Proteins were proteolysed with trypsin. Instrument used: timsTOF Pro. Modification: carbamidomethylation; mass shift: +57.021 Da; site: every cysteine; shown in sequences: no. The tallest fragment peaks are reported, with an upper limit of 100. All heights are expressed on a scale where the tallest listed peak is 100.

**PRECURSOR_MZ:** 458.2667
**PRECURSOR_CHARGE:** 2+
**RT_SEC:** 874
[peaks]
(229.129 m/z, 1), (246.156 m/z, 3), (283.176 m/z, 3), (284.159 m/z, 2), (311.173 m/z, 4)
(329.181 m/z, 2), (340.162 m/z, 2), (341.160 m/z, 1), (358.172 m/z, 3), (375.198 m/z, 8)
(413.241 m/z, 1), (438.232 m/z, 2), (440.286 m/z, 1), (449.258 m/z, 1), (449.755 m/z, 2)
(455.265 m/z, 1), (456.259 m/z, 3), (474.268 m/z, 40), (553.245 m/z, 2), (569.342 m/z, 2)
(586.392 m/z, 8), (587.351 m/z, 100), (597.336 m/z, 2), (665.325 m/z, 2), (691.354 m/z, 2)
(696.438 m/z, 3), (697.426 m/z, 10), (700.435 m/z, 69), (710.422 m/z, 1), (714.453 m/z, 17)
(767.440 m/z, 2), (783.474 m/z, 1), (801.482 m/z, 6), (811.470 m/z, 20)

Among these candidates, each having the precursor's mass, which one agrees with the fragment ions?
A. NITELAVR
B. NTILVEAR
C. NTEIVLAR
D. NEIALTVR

B.

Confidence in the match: 0.99
Ion assignments: y5+ (587.35); y6+ (700.44); y4+ (474.27); y3+ (375.20); y7+ (801.48); b3-H2O+ (311.17); y2+ (246.16); y3-NH3+ (358.17); y4-H2O+ (456.26); b3+ (329.18); precursor-NH3++ (449.76); y5-H2O+ (569.34); precursor-H2O++ (449.26); int(LVEA) (413.24); y7-H2O+ (783.47); y2-NH3+ (229.13)